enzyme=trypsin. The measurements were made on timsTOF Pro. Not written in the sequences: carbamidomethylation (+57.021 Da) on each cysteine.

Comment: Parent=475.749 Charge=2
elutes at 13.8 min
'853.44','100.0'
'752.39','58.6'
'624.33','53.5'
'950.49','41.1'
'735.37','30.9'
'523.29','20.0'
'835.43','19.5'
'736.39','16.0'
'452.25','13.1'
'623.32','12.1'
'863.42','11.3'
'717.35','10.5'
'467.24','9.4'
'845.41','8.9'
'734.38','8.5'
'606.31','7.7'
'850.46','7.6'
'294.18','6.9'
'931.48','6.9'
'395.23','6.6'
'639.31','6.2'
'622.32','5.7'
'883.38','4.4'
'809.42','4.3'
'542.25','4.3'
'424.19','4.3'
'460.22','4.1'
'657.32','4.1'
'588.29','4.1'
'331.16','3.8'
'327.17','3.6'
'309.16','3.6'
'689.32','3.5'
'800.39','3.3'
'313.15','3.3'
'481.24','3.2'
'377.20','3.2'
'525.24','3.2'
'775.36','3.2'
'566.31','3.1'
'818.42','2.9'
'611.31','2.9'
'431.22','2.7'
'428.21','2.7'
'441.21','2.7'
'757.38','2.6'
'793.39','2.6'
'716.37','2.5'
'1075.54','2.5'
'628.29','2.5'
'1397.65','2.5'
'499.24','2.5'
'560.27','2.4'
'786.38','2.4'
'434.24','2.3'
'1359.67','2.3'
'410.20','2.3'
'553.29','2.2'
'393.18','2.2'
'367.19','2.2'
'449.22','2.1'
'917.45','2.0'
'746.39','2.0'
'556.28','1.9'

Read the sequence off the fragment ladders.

In neutral form, the 2+ precursor at m/z 475.749 has a mass of 949.483 Da.

y ladder, read from the C-terminal end, beginning with water plus a proton (19.018):
y2 294.18: +275.16 = a gap that fits F + K (order open)
y3 395.23: +101.05 = T
y4 452.25: +57.02 = G
y5 523.29: +71.04 = A
y6 624.33: +101.04 = T
y7 752.39: +128.06 = Q
y8 853.44: +101.05 = T
From the last y ion up to MH+: 97.05 = P

The b-ion series, read from the N-terminus, with a start of 1.007 (one proton):
b? 327.17: +326.16 = an unassigned stretch
b? 428.21: +101.04 = T
b? 556.28: +128.07 = a gap that fits Q, or A + G (order open)
b? 657.32: +101.04 = T
Remaining mass between the last b ion and MH+ - H2O: 275.16 = a gap that fits F + K (order open)

So far the sequence reads PTQTAGT[gap 275.16], with masses in place of the unread parts.

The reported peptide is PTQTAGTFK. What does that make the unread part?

FK weighs 275.163, for the gap of 275.16.
The whole peptide comes to 949.487 Da, against 949.483 measured.

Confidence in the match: 99%
Fragment assignments:
- 294.18: y2
- 395.23: y3
- 452.25: y4
- 523.29: y5
- 624.33: y6
- 752.39: y7
- 853.44: y8
- 327.17: b3
- 428.21: b4
- 556.28: b6
- 657.32: b7
- 434.24: y4-H2O
- 734.38: y7-H2O
- 735.37: y7-NH3
- 835.43: y8-H2O
- 309.16: b3-H2O
- 481.24: b5-H2O
- 639.31: b7-H2O
- 786.38: b8-H2O
- 467.24: precursor-NH3^2+
- 950.49: precursor
- 313.15: int. TQT-H2O
- 331.16: int. TQT